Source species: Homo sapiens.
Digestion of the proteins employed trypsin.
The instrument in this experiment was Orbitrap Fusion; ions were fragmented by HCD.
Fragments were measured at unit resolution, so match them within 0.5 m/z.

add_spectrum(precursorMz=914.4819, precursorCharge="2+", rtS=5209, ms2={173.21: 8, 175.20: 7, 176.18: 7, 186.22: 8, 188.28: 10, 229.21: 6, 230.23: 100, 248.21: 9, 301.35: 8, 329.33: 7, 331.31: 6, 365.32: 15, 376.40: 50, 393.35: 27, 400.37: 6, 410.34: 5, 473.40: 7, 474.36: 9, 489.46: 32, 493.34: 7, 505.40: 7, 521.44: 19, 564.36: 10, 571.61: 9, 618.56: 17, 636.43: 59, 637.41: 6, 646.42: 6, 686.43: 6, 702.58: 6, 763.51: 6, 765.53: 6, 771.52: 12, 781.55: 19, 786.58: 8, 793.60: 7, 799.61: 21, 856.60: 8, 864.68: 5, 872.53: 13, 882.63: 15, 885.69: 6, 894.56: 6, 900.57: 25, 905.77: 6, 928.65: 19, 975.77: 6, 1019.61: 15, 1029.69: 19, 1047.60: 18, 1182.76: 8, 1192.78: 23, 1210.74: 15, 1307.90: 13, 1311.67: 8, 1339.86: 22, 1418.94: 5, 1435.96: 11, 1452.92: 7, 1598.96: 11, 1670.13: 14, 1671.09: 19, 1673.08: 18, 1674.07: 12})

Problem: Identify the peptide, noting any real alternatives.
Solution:
1) [TMT6plex]-YQDYTFYELK[TMT6plex] [99%]

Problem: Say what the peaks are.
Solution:
365.32 → a1
376.40 → y1
393.35 → b1
489.46 → y2
493.34 → a2
521.44 → b2
618.56 → y3
636.43 → b3
637.41 → b3+i
763.51 → y4-H2O
771.52 → a4
781.55 → y4
799.61 → b4
872.53 → a5
882.63 → b5-H2O
900.57 → b5
905.77 → precursor-H2O²⁺
928.65 → y5
1019.61 → a6
1029.69 → y6
1047.60 → b6
1192.78 → y7
1210.74 → b7
1307.90 → y8
1311.67 → a8
1339.86 → b8
1418.94 → y9-NH3
1435.96 → y9
1452.92 → b9

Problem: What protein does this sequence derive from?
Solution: Unconventional myosin-Ia (MYO1A, Q9UBC5), residues 65 to 74.

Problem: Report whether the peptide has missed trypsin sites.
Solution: None.